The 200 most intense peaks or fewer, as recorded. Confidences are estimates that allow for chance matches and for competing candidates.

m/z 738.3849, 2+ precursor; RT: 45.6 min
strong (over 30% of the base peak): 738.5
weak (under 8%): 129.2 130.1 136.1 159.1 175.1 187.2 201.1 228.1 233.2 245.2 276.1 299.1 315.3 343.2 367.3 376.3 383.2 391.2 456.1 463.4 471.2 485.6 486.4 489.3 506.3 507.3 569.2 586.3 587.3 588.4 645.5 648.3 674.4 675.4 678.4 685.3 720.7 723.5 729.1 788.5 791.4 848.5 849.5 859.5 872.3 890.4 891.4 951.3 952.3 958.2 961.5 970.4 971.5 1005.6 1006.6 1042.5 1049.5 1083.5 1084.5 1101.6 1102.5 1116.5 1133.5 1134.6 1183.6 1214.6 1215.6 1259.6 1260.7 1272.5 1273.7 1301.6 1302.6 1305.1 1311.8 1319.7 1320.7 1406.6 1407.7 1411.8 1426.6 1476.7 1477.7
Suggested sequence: SVRQDVLGDLMSR, probability 0.99
Cleavages seen: 10 of 12; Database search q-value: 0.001; Residues the ladder does not order: S1-V2, G8-D9
Fragment ions:
* 159.1 = a2
* 175.1 = y1
* 187.2 = b2
* 315.3 = a3
* 343.2 = b3
* 471.2 = b4
* 489.3 = y4-NH3
* 506.3 = y4
* 507.3 = y4 13C
* 569.2 = b5-NH3
* 586.3 = b5
* 587.3 = b5 13C
* 645.5 = y11 2+
* 678.4 = y6
* 685.3 = b6
* 791.4 = y7
* 890.4 = y8
* 891.4 = y8 13C
* 970.4 = b9
* 971.5 = b9 13C
* 1005.6 = y9
* 1083.5 = b10
* 1084.5 = b10 13C
* 1116.5 = y10-NH3
* 1133.5 = y10
* 1134.6 = y10 13C
* 1214.6 = b11
* 1215.6 = b11 13C
* 1272.5 = y11-NH3
* 1273.7 = y11-NH3 13C
* 1301.6 = b12
* 1302.6 = b12 13C

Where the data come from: Protease for the digest: trypsin. Run on Orbitrap Fusion, fragmented with HCD. Fragments were measured at unit resolution, so match them within 0.5 m/z.